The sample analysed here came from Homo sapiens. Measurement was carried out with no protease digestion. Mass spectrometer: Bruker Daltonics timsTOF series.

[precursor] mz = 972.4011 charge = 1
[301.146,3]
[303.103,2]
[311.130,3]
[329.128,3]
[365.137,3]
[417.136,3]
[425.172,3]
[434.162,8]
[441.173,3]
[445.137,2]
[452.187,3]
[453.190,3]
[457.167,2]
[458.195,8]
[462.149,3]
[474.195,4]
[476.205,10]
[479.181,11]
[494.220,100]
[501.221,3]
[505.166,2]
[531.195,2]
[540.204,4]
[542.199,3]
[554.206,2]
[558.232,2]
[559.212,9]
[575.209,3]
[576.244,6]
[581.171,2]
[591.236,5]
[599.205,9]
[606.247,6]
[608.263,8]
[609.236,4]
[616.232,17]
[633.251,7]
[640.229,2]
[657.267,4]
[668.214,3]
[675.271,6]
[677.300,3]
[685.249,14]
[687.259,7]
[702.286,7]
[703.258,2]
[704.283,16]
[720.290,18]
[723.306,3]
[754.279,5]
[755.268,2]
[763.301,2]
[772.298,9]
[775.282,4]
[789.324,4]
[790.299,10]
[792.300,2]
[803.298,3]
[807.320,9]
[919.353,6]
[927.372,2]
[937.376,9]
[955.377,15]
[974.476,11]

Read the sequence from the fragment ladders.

A neutral mass of 971.394 Da follows from the precursor at m/z 972.4011 with charge 1+.

b ions in order from the N-terminus, measured from a proton (1.007):
b? 365.137: +364.130 = a gap, left open
b? 479.181: +114.044 = N
b? 576.244: +97.063 = P
b? 633.251: +57.007 = G
b? 720.290: +87.039 = S
b? 807.320: +87.030 = S
Interval from the last b ion to the full peptide (MH+ less H2O): 147.07 = F

Result: [364.130 Da]NPGSSF, incomplete where a mass is shown.

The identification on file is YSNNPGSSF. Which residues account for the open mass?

- YSN: calculated 364.138, observed 364.130
Whole peptide: calculated 971.398 Da, measured 971.394.

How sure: 0.99
Fragment matches: b3 at 365.137; b4-NH3 at 462.149; y5-H2O at 476.205; b4 at 479.181; y5 at 494.220; b5-H2O at 558.232; b5-NH3 at 559.212; b5 at 576.244; y6-NH3 at 591.236; y6 at 608.263; b6-NH3 at 616.232; b6 at 633.251; b7-H2O at 702.286; b7-NH3 at 703.258; y7-H2O at 704.283; b7 at 720.290; b8-H2O at 789.324; b8-NH3 at 790.299; y8-NH3 at 792.300; b8 at 807.320; precursor-NH3 at 955.377